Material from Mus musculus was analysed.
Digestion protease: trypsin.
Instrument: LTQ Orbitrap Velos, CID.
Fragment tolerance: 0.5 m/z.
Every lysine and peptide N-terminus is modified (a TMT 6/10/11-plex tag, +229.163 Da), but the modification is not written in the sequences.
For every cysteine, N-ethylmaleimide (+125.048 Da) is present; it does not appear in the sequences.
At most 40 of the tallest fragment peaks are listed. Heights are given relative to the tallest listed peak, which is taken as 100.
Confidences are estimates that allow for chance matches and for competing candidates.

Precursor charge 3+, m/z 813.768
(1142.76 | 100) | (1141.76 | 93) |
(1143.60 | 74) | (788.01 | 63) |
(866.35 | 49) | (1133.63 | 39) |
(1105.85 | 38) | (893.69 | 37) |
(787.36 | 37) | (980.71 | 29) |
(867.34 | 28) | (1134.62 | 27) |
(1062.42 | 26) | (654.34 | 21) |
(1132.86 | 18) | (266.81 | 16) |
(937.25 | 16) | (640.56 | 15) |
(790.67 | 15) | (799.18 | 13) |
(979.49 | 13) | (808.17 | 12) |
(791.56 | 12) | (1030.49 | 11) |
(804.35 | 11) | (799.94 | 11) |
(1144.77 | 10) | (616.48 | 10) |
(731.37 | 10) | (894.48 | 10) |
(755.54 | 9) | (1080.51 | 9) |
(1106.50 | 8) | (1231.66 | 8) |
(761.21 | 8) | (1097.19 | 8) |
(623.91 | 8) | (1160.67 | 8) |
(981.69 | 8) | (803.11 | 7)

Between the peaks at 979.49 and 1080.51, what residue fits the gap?
Here the gap is 101.02, a match for threonine (T) with its residue mass of 101.05.

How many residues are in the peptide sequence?
Peptide length = 17 residues.

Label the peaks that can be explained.
266.81 → y2++
616.48 → y8++
640.56 → b10++
654.34 → b4+
731.37 → y10++
761.21 → b12++
787.36 → y11++
790.67 → y4+
808.17 → prec-H2O+++
866.35 → b6+
867.34 → b6+ iso1
893.69 → y13++
937.25 → y14++
979.49 → b7+
980.71 → y15++
1030.49 → y6-NH3+
1062.42 → y16++ or b8-H2O+
1080.51 → b8+
1132.86 → b16++
1160.67 → y7+
1231.66 → y8+

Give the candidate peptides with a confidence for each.
SYSSPDITQALQEEEKR (firm)

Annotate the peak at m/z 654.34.
The peak at m/z 654.34 is b4+: the first 4 residues (SYSS), charge 1+.

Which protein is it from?
Ubiquitin carboxyl-terminal hydrolase 8 (Usp8, Q80U87), residues 678 to 694.

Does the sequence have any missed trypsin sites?
The chain stayed uncut after K16, which makes 1.